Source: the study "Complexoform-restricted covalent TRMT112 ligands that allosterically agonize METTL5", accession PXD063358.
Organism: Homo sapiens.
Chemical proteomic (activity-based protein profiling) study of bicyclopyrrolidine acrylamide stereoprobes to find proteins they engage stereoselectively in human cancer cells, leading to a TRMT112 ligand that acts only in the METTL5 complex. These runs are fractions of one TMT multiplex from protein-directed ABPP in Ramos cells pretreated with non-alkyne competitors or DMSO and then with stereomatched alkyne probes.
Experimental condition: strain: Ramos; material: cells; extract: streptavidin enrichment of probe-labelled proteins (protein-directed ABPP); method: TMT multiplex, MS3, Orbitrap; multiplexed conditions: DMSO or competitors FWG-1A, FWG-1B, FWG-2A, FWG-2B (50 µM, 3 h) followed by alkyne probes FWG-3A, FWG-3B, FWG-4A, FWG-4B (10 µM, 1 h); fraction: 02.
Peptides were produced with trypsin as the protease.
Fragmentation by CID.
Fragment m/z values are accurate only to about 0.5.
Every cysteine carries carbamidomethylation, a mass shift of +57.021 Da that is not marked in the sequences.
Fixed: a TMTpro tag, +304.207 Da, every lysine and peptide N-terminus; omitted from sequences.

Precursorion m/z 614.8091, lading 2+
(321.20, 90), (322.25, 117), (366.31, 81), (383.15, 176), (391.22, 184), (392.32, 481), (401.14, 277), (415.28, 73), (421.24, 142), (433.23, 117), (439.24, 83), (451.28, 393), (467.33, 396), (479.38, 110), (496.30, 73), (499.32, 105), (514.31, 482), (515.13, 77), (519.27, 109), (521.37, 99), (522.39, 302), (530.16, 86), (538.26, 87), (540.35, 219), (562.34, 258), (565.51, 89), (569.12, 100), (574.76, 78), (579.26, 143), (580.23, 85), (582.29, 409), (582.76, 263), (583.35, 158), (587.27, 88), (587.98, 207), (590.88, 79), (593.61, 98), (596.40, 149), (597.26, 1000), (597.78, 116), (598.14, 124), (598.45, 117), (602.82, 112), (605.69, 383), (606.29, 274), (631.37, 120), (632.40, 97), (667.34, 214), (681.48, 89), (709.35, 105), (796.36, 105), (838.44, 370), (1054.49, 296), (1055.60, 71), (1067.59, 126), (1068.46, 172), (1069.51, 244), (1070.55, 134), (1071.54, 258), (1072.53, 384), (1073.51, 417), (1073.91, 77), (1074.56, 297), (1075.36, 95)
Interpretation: QEFESER
P(correct): 90%
PTMs: only the fixed ones
Molecular formula: C46[13C]7H82N12[15N]2O19
Calculated mass: 1227.6056 Da
Error: -1.6 ppm
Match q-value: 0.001
Organism: Homo sapiens
Assigned peaks:
(321.20, 90) (?), (322.25, 117) (?), (366.31, 81) (?), (383.15, 176) (?), (391.22, 184) (y3), (392.32, 481) (?), (401.14, 277) (?), (415.28, 73) (?), (421.24, 142) (?), (433.23, 117) (b1), (439.24, 83) (?), (451.28, 393) (?), (467.33, 396) (?), (479.38, 110) (?), (496.30, 73) (?), (499.32, 105) (?), (514.31, 482) (?), (515.13, 77) (?), (519.27, 109) (?), (521.37, 99) (?), (522.39, 302) (?), (530.16, 86) (?), (538.26, 87) (?), (540.35, 219) (?), (562.34, 258) (b2), (565.51, 89) (?), (569.12, 100) (?), (574.76, 78) (?), (579.26, 143) (?), (580.23, 85) (?), (582.29, 409) (?), (582.76, 263) (?), (583.35, 158) (?), (587.27, 88) (?), (587.98, 207) (?), (590.88, 79) (?), (593.61, 98) (?), (596.40, 149) (?), (597.26, 1000) (?), (597.78, 116) (?), (598.14, 124) (?), (598.45, 117) (?), (602.82, 112) (?), (605.69, 383) (p-H2O^2+), (606.29, 274) (?), (631.37, 120) (?), (632.40, 97) (?), (667.34, 214) (y5), (681.48, 89) (a3), (709.35, 105) (b3), (796.36, 105) (y6), (838.44, 370) (b4), (1054.49, 296) (b6), (1055.60, 71) (b6 M+1), (1067.59, 126) (?), (1068.46, 172) (?), (1069.51, 244) (?), (1070.55, 134) (?), (1071.54, 258) (?), (1072.53, 384) (?), (1073.51, 417) (?), (1073.91, 77) (?), (1074.56, 297) (?), (1075.36, 95) (?)